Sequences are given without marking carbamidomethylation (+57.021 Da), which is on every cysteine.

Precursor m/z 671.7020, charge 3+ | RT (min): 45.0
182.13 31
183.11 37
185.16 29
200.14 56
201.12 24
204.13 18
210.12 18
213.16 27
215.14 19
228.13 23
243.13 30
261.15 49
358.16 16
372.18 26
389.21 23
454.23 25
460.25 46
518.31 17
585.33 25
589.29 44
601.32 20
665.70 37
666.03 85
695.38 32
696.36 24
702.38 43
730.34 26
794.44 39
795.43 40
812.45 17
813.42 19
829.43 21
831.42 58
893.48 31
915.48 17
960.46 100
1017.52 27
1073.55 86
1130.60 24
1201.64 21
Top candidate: QVKDLEVKLEELEAQGGK - 99%
Formula: C87H149N23O31
Monoisotopic mass: 2012.0790 Da
Explained intensity: 79%
Bond coverage: 12 of 17
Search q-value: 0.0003
Measured neutral mass: 2012.084 Da
Order not fixed by the main ion series: Q1-V2, D4-V7, G17-K18
Peak labels:
200.14,a2
204.13,y2
210.12,b2-H2O
215.14,internal LE-CO
228.13,b2
243.13,internal LE
261.15,y3
358.16,internal DLE
372.18,y4-NH3
389.21,y4
454.23,b4-NH3
460.25,y5
518.31,b9-H2O++
589.29,y6
601.32,y11++
665.70,precursor-H2O+++
666.03,precursor-NH3+++
695.38,b6-H2O
696.36,b6-NH3
702.38,y7
794.44,b7-H2O
795.43,b7-NH3
812.45,b7
829.43,y15++
831.42,y8
893.48,y16++
960.46,y9
1073.55,y10
1201.64,y11

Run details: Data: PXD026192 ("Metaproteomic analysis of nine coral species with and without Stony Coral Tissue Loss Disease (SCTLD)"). Sample details: organism: Dichocoenia stokesii; material: coral nubbin (tissue with skeleton). Proteolysis was carried out with trypsin. Spectra were acquired on Orbitrap Fusion Lumos.